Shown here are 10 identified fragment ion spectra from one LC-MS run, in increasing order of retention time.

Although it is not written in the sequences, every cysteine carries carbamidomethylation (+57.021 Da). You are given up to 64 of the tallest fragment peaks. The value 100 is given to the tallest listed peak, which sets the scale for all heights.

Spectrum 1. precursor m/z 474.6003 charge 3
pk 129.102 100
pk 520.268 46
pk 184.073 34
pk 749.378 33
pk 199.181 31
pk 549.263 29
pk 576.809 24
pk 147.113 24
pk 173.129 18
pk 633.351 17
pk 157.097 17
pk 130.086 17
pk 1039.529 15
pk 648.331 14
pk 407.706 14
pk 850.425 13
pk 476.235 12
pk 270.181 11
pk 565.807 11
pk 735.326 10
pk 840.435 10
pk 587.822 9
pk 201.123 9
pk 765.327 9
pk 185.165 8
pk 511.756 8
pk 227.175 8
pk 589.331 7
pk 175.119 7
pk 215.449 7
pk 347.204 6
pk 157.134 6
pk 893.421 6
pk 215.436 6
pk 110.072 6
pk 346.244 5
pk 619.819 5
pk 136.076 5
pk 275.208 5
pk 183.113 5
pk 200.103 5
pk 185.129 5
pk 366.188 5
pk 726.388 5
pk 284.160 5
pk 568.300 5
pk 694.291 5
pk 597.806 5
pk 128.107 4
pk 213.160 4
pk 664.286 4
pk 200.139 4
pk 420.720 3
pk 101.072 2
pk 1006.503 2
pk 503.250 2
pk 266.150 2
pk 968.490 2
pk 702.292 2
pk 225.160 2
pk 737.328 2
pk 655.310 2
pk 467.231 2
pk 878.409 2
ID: GVIIAQNHNEAKK - very high
Precursor mass error: +0.3 ppm
Residues the ladder does not order: G1-V2, N9-E10
Fragment ions:
147.113: y1
275.208: y2
346.244: y3
589.331: y5
726.388: y6
840.435: y7
420.720: y7++
968.490: y8
1039.529: y9
520.268: y9++
576.809: y10++
633.351: y11++
157.097: b2
270.181: b3
130.086: y1-NH3
476.235: y8-NH3++
511.756: y9-NH3++
568.300: y10-NH3++
129.102: a2
157.134: int(IA-CO)
185.129: int(IA)
185.165: int(VI-CO)
199.181: int(II-CO)
200.103: int(AQ)
200.139: int(AK)
213.160: int(VI)
227.175: int(II)
101.072: imm Q
110.072: imm H

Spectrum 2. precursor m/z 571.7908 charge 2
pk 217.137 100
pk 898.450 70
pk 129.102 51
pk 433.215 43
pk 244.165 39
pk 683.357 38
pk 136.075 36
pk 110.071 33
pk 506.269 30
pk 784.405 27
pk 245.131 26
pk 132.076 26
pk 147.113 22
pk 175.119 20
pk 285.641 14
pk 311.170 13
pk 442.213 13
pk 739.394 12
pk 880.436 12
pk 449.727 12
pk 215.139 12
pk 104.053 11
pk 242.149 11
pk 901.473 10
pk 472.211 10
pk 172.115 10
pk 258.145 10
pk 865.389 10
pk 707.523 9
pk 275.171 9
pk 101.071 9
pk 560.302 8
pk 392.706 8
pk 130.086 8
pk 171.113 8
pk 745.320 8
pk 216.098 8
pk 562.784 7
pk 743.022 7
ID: MLNTLHSGNR - very high
Precursor mass error: +0.7 ppm
Residues the ladder does not order: S7-N9
Fragment ions:
175.119: y1
433.215: y4
285.641: y5++
683.357: y6
784.405: y7
392.706: y7++
898.450: y8
449.727: y8++
506.269: y9++
245.131: b2
880.436: y8-H2O
442.213: b4-H2O
217.137: a2
562.784: p-H2O++
215.139: int(TL)
216.098: int(NT)
104.053: imm M
110.071: imm H

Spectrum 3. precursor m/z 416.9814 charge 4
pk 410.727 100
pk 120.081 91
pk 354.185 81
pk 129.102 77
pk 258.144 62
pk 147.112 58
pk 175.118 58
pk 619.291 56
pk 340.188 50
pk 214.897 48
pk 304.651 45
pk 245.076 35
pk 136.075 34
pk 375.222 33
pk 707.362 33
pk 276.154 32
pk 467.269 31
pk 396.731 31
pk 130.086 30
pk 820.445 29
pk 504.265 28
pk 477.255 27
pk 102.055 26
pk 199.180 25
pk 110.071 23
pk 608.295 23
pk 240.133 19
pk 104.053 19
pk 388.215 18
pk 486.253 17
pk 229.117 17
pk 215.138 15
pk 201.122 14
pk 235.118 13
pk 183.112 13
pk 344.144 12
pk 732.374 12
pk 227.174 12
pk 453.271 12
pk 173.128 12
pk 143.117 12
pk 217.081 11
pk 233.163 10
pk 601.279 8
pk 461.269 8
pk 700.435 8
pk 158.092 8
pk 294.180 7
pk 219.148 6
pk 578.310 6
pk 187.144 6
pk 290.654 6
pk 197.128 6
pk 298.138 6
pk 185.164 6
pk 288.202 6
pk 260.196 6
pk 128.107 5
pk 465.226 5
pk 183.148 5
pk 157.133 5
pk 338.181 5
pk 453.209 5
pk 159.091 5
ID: KNPHMVLLLDEVEK - very high
Precursor mass error: -0.1 ppm
Residues the ladder does not order: K1-H4
Fragment ions:
147.112: y1
276.154: y2
375.222: y3
504.265: y4
619.291: y5
732.374: y6
477.255: b4
608.295: b5
304.651: b5++
707.362: b6
354.185: b6++
820.445: b7
410.727: b7++
467.269: b8++
129.102: y1-H2O
130.086: y1-NH3
258.144: y2-H2O
486.253: y4-H2O
601.279: y5-H2O
199.180: int(LL-CO)
201.122: int(LD-CO)
217.081: int(DE-CO)
227.174: int(LL)
229.117: int(LD)
235.118: int(PH)
245.076: int(DE)
344.144: int(DEV)
465.226: int(PHMV)
578.310: int(PHMVL)
102.055: imm E
104.053: imm M
110.071: imm H

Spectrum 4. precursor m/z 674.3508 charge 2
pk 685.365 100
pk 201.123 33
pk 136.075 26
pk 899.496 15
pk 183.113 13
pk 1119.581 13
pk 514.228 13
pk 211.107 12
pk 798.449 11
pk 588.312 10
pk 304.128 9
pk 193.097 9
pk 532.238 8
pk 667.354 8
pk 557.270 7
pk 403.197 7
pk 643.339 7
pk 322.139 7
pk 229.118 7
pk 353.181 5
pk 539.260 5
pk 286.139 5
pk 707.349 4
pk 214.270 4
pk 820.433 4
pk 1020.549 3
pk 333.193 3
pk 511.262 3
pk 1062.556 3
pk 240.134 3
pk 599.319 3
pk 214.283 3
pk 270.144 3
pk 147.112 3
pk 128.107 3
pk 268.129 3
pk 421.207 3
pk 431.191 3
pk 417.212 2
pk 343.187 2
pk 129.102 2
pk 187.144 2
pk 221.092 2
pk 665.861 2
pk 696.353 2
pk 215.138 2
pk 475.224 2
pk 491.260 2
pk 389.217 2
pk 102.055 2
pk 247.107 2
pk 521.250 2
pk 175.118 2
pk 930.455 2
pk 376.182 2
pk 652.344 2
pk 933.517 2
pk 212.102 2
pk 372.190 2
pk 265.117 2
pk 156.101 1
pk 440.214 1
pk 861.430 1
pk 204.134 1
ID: EVGYTLPPSAWK - very high
Precursor mass error: -0.0 ppm
Residues the ladder does not order: E1-V2, S9-A10
Fragment ions:
147.112: y1
333.193: y2
491.260: y4
588.312: y5
685.365: y6
343.187: y6++
798.449: y7
899.496: y8
1062.556: y9
1119.581: y10
229.118: b2
286.139: b3
129.102: y1-H2O
667.354: y6-H2O
211.107: b2-H2O
268.129: b3-H2O
431.191: b4-H2O
532.238: b5-H2O
102.055: a1
201.123: a2
187.144: int(TL-CO)
193.097: int(GY-CO)
215.138: int(TL)
221.092: int(GY)
247.107: int(YT-H2O)
265.117: int(YT)
304.128: int(GYT-H2O)
322.139: int(GYT)
353.181: int(PPSA)
421.207: int(VGYT)
539.260: int(PPSAW)
136.075: imm Y

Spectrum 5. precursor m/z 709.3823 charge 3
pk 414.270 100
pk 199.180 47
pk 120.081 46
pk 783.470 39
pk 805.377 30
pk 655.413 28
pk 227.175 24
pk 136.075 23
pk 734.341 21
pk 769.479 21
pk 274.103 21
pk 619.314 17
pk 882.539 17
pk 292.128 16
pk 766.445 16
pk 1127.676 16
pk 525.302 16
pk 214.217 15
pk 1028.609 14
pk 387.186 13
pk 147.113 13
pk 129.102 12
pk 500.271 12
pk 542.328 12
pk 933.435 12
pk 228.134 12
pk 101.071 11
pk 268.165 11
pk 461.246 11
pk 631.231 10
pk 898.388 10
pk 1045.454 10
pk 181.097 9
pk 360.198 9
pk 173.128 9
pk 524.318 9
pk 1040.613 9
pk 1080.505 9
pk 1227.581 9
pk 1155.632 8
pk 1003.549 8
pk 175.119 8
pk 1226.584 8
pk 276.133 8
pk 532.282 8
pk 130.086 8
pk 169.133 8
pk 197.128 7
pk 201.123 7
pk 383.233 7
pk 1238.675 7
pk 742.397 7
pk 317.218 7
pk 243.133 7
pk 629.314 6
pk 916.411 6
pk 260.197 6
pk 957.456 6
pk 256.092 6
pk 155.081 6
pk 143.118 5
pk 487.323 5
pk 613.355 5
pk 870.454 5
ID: ILSGEIEQTDGTVQLQPGLK - very high
Precursor mass error: -0.7 ppm
Residues the ladder does not order: S3-E5, G11-T12
Fragment ions:
147.113: y1
260.197: y2
317.218: y3
414.270: y4
542.328: y5
655.413: y6
783.470: y7
882.539: y8
1040.613: y10
1155.632: y11
227.175: b2
500.271: b5
613.355: b6
742.397: b7
870.454: b8
129.102: y1-H2O
130.086: y1-NH3
525.302: y5-NH3
766.445: y7-NH3
1238.675: y12-H2O
1226.584: b12-H2O
1227.581: b12-NH3
199.180: a2
155.081: int(PG)
173.128: int(LS-CO)
201.123: int(LS)
228.134: int(VQ)
243.133: int(EI)
256.092: int(SGE-H2O)
268.165: int(PGL)
274.103: int(SGE)
387.186: int(LSGE)
101.071: imm Q

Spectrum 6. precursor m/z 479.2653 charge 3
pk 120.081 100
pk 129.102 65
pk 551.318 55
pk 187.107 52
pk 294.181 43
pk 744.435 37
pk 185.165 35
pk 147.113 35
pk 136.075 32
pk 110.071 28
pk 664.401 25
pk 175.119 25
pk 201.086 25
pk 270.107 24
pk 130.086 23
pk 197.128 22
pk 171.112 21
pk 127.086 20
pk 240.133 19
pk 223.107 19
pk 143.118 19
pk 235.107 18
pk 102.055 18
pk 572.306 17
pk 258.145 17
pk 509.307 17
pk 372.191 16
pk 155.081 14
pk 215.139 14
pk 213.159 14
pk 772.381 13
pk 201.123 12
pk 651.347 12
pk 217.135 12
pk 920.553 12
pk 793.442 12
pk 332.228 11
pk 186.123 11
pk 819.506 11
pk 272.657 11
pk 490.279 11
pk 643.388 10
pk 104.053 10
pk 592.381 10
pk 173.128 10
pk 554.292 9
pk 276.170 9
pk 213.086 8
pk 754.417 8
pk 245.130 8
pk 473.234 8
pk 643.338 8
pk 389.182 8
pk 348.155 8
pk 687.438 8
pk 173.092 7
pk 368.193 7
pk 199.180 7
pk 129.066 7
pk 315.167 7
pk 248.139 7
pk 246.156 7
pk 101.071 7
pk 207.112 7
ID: ADKASVAELGSIFK - very high
Precursor mass error: +1.5 ppm
Residues the ladder does not order: A1-K3, A4-S5, G10-I12
Fragment ions:
147.113: y1
294.181: y2
551.318: y5
664.401: y6
793.442: y7
315.167: b3
473.234: b5
572.306: b6
643.338: b7
772.381: b8
129.102: y1-H2O
130.086: y1-NH3
276.170: y2-H2O
368.193: b4-H2O
554.292: b6-H2O
240.133: int(ASV-H2O)
258.145: int(ASV)
102.055: imm E
120.081: imm F

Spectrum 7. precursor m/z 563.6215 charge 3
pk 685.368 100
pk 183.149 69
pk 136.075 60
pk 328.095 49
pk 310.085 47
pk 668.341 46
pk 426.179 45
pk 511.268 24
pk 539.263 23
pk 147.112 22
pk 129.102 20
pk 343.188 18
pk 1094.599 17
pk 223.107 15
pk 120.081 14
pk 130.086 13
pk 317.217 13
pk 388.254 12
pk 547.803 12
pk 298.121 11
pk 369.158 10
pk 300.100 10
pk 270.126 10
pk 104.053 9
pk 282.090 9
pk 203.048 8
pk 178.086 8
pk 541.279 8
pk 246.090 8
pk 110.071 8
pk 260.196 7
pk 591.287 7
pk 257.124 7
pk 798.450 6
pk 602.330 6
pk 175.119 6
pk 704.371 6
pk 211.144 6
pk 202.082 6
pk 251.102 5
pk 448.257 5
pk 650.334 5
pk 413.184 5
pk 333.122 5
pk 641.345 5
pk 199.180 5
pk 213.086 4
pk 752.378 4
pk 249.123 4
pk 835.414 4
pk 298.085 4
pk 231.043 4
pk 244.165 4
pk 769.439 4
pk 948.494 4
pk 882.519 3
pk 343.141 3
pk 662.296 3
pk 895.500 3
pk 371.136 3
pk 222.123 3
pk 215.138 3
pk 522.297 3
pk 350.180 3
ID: YSGGMVPDLHQIMLK - high
Precursor mass error: +0.1 ppm
Residues the ladder does not order: Y1-S2, G3-V6, P7-D8, H10-M13
Fragment ions:
147.112: y1
260.196: y2
769.439: y6
882.519: y7
1094.599: y9
547.803: y9++
251.102: b2
129.102: y1-H2O
130.086: y1-NH3
223.107: a2
202.082: int(SGG)
246.090: int(GGM)
333.122: int(SGGM)
591.287: int(PDLHQ)
704.371: int(PDLHQI)
104.053: imm M
110.071: imm H
136.075: imm Y

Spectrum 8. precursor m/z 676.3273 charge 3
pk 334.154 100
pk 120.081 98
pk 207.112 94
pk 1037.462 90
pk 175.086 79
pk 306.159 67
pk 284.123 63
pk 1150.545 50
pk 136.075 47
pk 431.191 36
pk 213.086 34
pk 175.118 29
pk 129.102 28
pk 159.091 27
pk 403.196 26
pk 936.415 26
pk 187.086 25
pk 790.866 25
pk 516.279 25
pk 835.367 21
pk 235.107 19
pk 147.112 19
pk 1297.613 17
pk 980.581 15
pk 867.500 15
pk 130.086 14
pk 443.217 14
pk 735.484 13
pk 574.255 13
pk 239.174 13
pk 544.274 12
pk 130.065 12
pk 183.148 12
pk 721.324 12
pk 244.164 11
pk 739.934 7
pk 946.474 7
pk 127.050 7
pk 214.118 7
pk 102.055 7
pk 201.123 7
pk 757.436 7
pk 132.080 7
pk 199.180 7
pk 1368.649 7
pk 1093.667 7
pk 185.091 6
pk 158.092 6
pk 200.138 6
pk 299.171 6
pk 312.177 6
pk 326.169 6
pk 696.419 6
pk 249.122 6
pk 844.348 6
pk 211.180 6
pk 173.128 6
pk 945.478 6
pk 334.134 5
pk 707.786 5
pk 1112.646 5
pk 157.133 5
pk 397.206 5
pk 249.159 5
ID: FWLPDAFITTNFMMHR - very high
Precursor mass error: +0.4 ppm
Residues the ladder does not order: F1-W2, P4-D5
Fragment ions:
175.118: y1
312.177: y2
443.217: y3
574.255: y4
721.324: y5
835.367: y6
936.415: y7
1037.462: y8
1150.545: y9
1297.613: y10
1368.649: y11
790.866: y13++
334.154: b2
158.092: y1-NH3
306.159: a2
185.091: int(PD-CO)
213.086: int(PD)
284.123: int(PDA)
326.169: int(LPD)
397.206: int(LPDA)
431.191: int(PDAF)
544.274: int(PDAFI)
120.081: imm F
159.091: imm W

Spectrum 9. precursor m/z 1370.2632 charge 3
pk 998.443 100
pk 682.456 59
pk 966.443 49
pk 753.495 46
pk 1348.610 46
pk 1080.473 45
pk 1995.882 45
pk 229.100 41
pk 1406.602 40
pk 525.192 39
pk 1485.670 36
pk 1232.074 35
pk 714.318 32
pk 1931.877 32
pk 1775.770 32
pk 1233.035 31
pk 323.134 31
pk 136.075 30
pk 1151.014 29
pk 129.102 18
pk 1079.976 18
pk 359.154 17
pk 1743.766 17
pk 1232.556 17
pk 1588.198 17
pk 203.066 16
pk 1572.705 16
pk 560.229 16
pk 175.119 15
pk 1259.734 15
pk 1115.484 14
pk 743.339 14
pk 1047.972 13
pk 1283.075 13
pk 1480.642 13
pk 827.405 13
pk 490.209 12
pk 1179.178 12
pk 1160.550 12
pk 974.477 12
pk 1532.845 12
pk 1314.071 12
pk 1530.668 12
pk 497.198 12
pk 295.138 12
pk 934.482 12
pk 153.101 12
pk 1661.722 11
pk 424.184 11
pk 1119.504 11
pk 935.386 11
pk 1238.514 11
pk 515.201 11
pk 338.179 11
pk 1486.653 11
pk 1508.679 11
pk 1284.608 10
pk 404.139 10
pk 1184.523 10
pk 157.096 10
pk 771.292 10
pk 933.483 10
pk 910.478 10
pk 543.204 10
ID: GVDSSNPMFNTFANYYAAYPYYSHGMWFITQM[Oxidation]YR - very high
Precursor mass error: -0.4 ppm
Residues the ladder does not order: G1-V2, D3-S4, S5-N6, P7-F9, T11-F12, A13-N14, P20-Y22, G25-M26, T30-M32
Fragment ions:
175.119: y1
338.179: y2
714.318: y5
827.405: y6
974.477: y7
1160.550: y8
1348.610: y10
1485.670: y11
743.339: y11++
1572.705: y12
1995.882: y15
998.443: y15++
1079.976: y16++
1115.484: y17++
1151.014: y18++
1232.556: y19++
1314.071: y20++
1406.602: y22++
1530.668: y24++
157.096: b2
359.154: b4
560.229: b6
935.386: b9
910.478: y7-CH4SO
1284.608: y10-CH4SO
1931.877: y15-CH4SO
966.443: y15-CH4SO++
1047.972: y16-CH4SO++
543.204: b6-NH3
771.292: b8-NH3
129.102: a2
203.066: int(DS)
229.100: int(PM)
404.139: int(DSSN)
424.184: int(YPY)
490.209: int(NPMF)
136.075: imm Y
1080.473: y16++ 13C

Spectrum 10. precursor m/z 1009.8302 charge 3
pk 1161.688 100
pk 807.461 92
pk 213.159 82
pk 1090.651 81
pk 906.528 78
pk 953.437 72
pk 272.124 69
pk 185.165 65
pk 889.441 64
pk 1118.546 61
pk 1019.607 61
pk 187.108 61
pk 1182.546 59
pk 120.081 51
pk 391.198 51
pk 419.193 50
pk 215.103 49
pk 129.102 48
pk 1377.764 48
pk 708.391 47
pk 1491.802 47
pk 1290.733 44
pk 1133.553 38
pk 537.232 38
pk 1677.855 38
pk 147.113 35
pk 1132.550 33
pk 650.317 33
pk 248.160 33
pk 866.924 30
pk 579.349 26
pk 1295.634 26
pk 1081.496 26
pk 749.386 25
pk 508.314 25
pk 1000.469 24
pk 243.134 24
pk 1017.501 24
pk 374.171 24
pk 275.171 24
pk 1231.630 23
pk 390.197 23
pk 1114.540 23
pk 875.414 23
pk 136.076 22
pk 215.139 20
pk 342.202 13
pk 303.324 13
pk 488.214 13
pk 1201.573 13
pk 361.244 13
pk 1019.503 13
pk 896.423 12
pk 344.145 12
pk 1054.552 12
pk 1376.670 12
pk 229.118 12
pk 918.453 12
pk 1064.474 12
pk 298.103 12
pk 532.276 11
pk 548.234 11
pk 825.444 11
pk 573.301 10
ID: DVGFIDDLKEPFENLLTQGM[Oxidation]VLM[Oxidation]DGAK - very high
Precursor mass error: +2.3 ppm
Residues the ladder does not order: D1-V2, D6-L8, K9-E10, P11-F12, E13-L15, G25-A26
Fragment ions:
147.113: y1
275.171: y3
390.197: y4
537.232: y5
650.317: y6
749.386: y7
896.423: y8
953.437: y9
1081.496: y10
1182.546: y11
1295.634: y12
215.103: b2
272.124: b3
419.193: b4
532.276: b5
875.414: b8
1132.550: b10
1376.670: b12
866.924: b15++
129.102: y1-H2O
889.441: y9-CH4SO
1017.501: y10-CH4SO
1064.474: y10-NH3
1118.546: y11-CH4SO
1231.630: y12-CH4SO
1114.540: b10-H2O
187.108: a2
391.198: a4
344.145: int(IDD)
374.171: int(EPF)
488.214: int(PFEN)
120.081: imm F
1133.553: b10 13C

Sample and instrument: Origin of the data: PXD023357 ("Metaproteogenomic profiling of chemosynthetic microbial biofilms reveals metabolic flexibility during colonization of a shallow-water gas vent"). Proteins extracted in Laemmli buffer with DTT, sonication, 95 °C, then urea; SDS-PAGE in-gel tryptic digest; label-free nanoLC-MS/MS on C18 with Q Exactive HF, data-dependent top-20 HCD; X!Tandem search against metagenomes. Protease: trypsin.